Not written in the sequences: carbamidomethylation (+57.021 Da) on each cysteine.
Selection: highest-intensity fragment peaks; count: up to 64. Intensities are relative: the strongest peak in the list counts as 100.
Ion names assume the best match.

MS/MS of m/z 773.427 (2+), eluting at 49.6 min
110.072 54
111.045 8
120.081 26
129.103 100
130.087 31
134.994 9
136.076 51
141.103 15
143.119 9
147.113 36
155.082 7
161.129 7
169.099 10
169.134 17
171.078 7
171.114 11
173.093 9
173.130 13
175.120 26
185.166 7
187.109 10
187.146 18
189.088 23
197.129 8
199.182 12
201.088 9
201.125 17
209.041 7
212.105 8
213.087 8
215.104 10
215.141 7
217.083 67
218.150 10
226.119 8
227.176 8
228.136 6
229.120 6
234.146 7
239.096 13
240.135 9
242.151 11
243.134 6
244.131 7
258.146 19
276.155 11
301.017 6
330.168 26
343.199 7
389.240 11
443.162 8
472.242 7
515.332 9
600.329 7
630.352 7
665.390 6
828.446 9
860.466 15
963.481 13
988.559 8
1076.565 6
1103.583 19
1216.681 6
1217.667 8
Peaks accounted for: y1-H2O at 129.103, y1-NH3 at 130.087, y1 at 147.113, a2 at 189.088, b2 at 217.083, y2-H2O at 258.146, y2 at 276.155, b3 at 330.168, int(TQL) at 343.199, y3 at 389.240, int(TQLE) at 472.242, y10-NH3(2+) at 600.329, y11(2+) at 665.390, y7 at 860.466, y8 at 988.559, y9 at 1103.583, y10 at 1216.681
Rank 1: SEIIDKTQLEIEK (very high, 99%)
Chemical formula: C67H116N16O25; Explained intensity: 42%; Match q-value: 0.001; Protein match: DNA-directed RNA polymerase subunit beta' (rpoC, Q1Q127); Residues: 648-660; Species: Kuenenia stuttgartiensis; Residues whose order the peaks leave open: S1-E2, T7-E10

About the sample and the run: Organisms in this study: Candidatus Kuenenia stuttgartensis and Candidatus Brocadia sapporoensis. Enzyme: trypsin. Fragmentation by HCD; spectra measured on Q Exactive.